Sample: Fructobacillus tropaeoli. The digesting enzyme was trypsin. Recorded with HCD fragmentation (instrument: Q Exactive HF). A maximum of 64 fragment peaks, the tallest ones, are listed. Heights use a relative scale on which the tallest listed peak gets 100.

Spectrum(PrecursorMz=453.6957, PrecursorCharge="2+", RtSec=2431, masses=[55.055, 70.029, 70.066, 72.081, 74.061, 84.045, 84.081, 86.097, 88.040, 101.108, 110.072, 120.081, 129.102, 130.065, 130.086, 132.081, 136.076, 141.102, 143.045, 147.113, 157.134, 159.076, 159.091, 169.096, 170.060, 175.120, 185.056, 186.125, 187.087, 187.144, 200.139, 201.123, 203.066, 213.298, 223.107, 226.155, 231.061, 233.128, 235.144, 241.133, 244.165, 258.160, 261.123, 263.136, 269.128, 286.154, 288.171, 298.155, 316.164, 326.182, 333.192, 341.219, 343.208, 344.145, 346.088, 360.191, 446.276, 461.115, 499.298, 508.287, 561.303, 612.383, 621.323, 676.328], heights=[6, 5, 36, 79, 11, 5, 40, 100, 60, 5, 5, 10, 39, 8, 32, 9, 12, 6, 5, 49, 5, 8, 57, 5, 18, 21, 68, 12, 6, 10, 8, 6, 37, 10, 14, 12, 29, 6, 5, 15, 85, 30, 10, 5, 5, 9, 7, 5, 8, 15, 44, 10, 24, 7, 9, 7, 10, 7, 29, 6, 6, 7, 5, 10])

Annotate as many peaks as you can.
y1 +K 147.113
y2 +W 333.192
y3 +I 446.276
y4 +D 561.303
y5 +D 676.328
b2 +DD 231.061
b3 +D 346.088
b4 +D 461.115
y1-H2O 129.102
y1-NH3 130.086
y2-NH3 316.164
a1 88.040
a2 203.066
int(DDI) 344.145
immonium K-NH3 84.081
immonium L/I 86.097
immonium K 101.108
immonium W 159.091

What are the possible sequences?
DDDDIWK
ID confidence: almost certain

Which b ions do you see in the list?
b2, b3 and b4.